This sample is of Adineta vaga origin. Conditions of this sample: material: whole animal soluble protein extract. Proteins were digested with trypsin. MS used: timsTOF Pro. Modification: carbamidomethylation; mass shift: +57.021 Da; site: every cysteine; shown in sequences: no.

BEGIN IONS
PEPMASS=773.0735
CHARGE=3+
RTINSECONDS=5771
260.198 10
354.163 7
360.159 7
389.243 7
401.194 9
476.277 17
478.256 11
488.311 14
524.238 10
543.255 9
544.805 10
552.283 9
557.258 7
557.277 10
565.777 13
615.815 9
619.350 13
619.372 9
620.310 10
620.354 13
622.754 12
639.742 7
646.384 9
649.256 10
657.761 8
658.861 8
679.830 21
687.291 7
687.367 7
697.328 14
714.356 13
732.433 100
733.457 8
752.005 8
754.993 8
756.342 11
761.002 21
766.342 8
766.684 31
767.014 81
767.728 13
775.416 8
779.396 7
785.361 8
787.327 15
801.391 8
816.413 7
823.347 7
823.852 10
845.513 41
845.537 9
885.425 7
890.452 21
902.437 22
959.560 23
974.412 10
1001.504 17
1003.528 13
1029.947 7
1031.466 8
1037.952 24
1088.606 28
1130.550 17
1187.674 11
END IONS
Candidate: WKGENVSTVEVENILMDILK
Match probability: 99%
Molecular formula: C103H169N25O33S
Monoisotopic mass: 2316.2035 Da
Share of listed intensity explained: 43%
Cleavages seen: 12 of 19
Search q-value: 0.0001
Neutral mass: 2316.199 Da
Identified fragments: 260.198: y2, 360.159: internal LMD, 401.194: b7^2, 488.311: y4, 544.805: y9^2, 557.258: b10-NH3^2, 565.777: b10^2, 619.350: y5, 658.861: y11^2, 679.830: b12^2, 697.328: b6-NH3, 714.356: b6, 732.433: y6, 801.391: b7, 845.513: y7, 902.437: b8, 959.560: y8, 1001.504: b9, 1088.606: y9, 1130.550: b10, 1187.674: y10